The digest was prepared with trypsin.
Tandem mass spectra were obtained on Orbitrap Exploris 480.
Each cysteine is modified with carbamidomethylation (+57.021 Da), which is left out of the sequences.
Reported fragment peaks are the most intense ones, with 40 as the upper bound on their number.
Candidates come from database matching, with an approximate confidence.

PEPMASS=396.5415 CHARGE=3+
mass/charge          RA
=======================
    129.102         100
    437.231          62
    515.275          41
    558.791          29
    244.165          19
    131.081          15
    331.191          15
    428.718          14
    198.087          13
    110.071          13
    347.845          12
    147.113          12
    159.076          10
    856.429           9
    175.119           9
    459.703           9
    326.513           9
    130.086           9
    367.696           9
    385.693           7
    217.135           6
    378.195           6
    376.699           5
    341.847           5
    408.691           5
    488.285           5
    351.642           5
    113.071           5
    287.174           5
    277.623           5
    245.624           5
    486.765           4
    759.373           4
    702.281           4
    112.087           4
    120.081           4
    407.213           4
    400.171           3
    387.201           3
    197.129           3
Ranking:
- ASGVPDRVSGSR - almost certain, 99%
Calculated mass: 1186.6054 Da; Share of listed intensity explained: 46%; Bond coverage: 6 of 11; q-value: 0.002
Fragment annotation:
- y1, 175.119
- y6^2, 331.191
- y8^2, 437.231
- y9^2, 486.765
- y10^2, 515.275
- y11^2, 558.791
- b2, 159.076
- y7-NH3, 759.373
- y8-NH3, 856.429
- y8-NH3^2, 428.718
- b3-H2O, 198.087
- a2, 131.081
- int. VP, 197.129
- imm R-NH3, 112.087